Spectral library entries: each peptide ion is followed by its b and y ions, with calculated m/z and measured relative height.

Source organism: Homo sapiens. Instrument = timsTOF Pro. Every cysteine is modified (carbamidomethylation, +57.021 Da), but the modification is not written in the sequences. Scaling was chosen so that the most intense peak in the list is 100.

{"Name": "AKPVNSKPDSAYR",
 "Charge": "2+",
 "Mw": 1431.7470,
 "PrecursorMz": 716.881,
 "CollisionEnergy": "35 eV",
 "mzs": [200.139, 338.182, 611.278, 496.251, 708.331, 923.458, 1233.622, 937.510, 597.336, 510.303, 725.430, 1136.569, 1037.501, 409.219, 396.261],
 "intensities": [100, 60, 59, 58, 47, 44, 33, 30, 29, 27, 26, 25, 19, 11, 8],
 "ann": ["b2", "y2", "y5", "y4", "y6", "y8", "y11", "b9", "b6", "b5", "b7", "y10", "y9", "y3", "b4"]}

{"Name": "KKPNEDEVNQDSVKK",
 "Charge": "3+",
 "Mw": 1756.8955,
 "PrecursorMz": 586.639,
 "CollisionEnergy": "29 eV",
 "mzs": [470.740, 751.360, 527.762, 523.777, 459.256, 704.394, 712.362, 461.308, 818.437, 354.250, 649.305, 841.405, 1046.548, 581.291, 645.812, 917.505, 940.473, 576.335, 742.355, 815.408, 1290.617, 374.276, 257.197, 421.206],
 "intensities": [100, 74, 61, 59, 55, 45, 43, 42, 41, 39, 36, 34, 33, 32, 22, 22, 22, 21, 20, 20, 18, 18, 10, 8],
 "ann": ["b8^2", "y13^2", "b9^2", "y9^2", "y8^2", "y6", "b6", "y4", "y7", "b3", "b11^2", "b7", "y9", "y10^2", "y11^2", "y8", "b8", "y5", "b13^2", "y14^2", "y11", "y3", "b2", "b7^2"]}

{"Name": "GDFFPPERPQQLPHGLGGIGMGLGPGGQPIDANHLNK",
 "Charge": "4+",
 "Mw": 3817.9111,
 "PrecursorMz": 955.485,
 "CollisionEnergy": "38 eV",
 "mzs": [511.275, 261.156, 1145.065, 1021.543, 944.989, 1022.524, 709.363, 374.240, 1051.034, 625.342, 1230.118, 564.245, 811.406, 1307.155, 765.905, 1058.552, 320.124, 1087.063, 1201.607, 696.379, 313.174, 511.299, 603.815, 1043.495, 937.471, 1399.695, 1412.696, 1116.555, 1149.601, 1206.623, 1204.119, 965.982, 1335.666, 680.852, 859.936, 924.490, 1171.553, 467.193, 794.416, 823.907],
 "intensities": [100, 89, 85, 76, 75, 64, 62, 60, 60, 58, 56, 55, 54, 51, 50, 50, 47, 47, 45, 44, 40, 38, 35, 33, 31, 31, 26, 25, 25, 25, 24, 21, 20, 13, 13, 11, 11, 10, 10, 10],
 "ann": ["y9^2", "y2", "b22^2", "y9", "y19^2", "b19^2", "y14^2", "y3", "b20^2", "y5", "b24^2", "b5", "y7", "b26^2", "y15^2", "y22^2", "b3", "y23^2", "b23^2", "y6", "y5^2", "y4", "y11^2", "b9", "b17^2", "b28^2", "b12", "b21^2", "y10", "y11", "y25^2", "b18^2", "b27^2", "y13^2", "y17^2", "y8", "b10", "b4", "y16^2", "b14^2"]}

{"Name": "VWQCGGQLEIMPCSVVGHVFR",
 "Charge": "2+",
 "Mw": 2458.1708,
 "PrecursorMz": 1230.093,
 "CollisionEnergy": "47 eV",
 "mzs": [322.187, 421.256, 929.430, 574.244, 615.336, 813.473, 1157.588, 1288.629, 688.287, 414.214, 714.405, 816.346],
 "intensities": [100, 88, 84, 70, 56, 39, 39, 39, 35, 19, 18, 18],
 "ann": ["y2", "y3", "b8", "b4", "y5", "y7", "y10", "y11", "b6", "b3", "y6", "b7"]}

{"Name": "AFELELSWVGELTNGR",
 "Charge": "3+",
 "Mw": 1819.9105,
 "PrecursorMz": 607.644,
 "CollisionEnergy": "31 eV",
 "mzs": [746.379, 348.155, 689.358, 461.239, 790.398, 447.231],
 "intensities": [100, 80, 72, 63, 59, 34],
 "ann": ["y7", "b3", "y6", "b4", "b7", "y4"]}

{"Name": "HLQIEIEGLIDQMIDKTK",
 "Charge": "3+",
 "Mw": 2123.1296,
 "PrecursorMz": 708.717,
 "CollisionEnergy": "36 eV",
 "mzs": [621.336, 367.713, 978.492, 492.293, 920.484, 376.255, 604.366, 302.687, 573.830, 491.282, 489.750, 873.471, 863.462, 432.235, 735.407, 432.236, 695.372, 1033.568, 1091.577, 248.160, 251.150, 546.292, 863.466, 937.501, 1146.652, 1261.682, 734.420, 379.209, 1503.809, 460.745, 989.519, 602.834, 994.043, 695.866, 1261.679],
 "intensities": [100, 86, 86, 76, 65, 64, 61, 53, 51, 50, 48, 46, 46, 45, 45, 41, 41, 41, 40, 37, 37, 34, 32, 32, 30, 30, 28, 27, 26, 22, 20, 17, 17, 8, 8],
 "ann": ["b5", "b6^2", "y8", "b4", "b8", "y3", "y5", "y5^2", "b10^2", "y4", "y8^2", "y15^2", "b7", "b7^2", "y6", "y7^2", "b12^2", "b9", "y9", "y2", "b2", "y9^2", "y7", "y16^2", "b10", "y11", "b6", "b3", "y13", "b8^2", "b17^2", "y10^2", "y17^2", "y12^2", "b11"]}

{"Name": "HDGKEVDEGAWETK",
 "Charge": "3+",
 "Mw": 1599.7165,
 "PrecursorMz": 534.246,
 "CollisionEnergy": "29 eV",
 "mzs": [691.341, 935.411, 567.252, 248.160, 391.177, 253.093, 377.203, 455.699, 219.608, 1224.528, 1034.479, 563.282, 612.768, 732.336, 820.384, 519.728, 967.412, 284.130, 634.320, 781.348, 677.289, 727.813, 1353.571, 438.210, 666.321, 333.664, 1163.521, 1038.449, 910.390],
 "intensities": [100, 89, 88, 81, 77, 73, 71, 70, 63, 63, 62, 61, 55, 55, 54, 49, 49, 48, 48, 47, 41, 40, 40, 37, 31, 26, 23, 12, 11],
 "ann": ["y6", "y8", "b5", "y2", "b7^2", "b2", "y3", "b8^2", "b4^2", "b11", "y9", "y4", "b11^2", "y13^2", "y7", "b10^2", "b9", "b5^2", "y5", "b7", "b12^2", "b13^2", "b12", "b4", "b6", "b6^2", "y10", "b10", "b8"]}

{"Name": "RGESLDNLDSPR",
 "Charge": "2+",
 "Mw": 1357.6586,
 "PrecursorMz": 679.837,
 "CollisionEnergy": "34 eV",
 "mzs": [701.358, 359.204, 658.315, 772.358, 1000.469, 543.289, 587.315, 1202.565, 474.231, 343.172, 1016.501, 1087.501, 885.442, 929.469],
 "intensities": [100, 94, 92, 69, 69, 28, 28, 26, 25, 14, 14, 14, 13, 11],
 "ann": ["y6", "y3", "b6", "b7", "b9", "b5", "y5", "y11", "y4", "b3", "y9", "b10", "b8", "y8"]}

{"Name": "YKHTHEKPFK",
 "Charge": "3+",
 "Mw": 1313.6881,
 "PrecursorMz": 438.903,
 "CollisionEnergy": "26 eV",
 "mzs": [886.478, 391.234, 648.372, 294.181, 334.169, 462.738, 519.329, 576.320, 429.224, 512.272, 667.331, 924.469, 785.430, 292.166, 530.272, 796.374],
 "intensities": [100, 95, 67, 60, 56, 50, 50, 45, 39, 38, 24, 22, 21, 20, 20, 9],
 "ann": ["y7", "y3", "y5", "y2", "b5^2", "b7^2", "y4", "y9^2", "b3", "y8^2", "b5", "b7", "y6", "b2", "b4", "b6"]}

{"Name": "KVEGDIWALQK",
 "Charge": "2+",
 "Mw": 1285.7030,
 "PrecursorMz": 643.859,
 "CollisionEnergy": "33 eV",
 "mzs": [388.255, 645.372, 758.456, 873.483, 1158.615, 899.462, 275.171, 1012.546, 459.293, 642.346, 930.504],
 "intensities": [100, 70, 62, 44, 41, 33, 19, 19, 17, 17, 17],
 "ann": ["y3", "y5", "y6", "y7", "y10", "b8", "y2", "b9", "y4", "b6", "y8"]}

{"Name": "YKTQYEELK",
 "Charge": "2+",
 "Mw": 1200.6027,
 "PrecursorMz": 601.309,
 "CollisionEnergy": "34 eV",
 "mzs": [910.452, 681.345, 389.239, 809.404, 684.335, 292.166, 518.282],
 "intensities": [100, 73, 53, 51, 37, 34, 29],
 "ann": ["y7", "y5", "y3", "y6", "b5", "b2", "y4"]}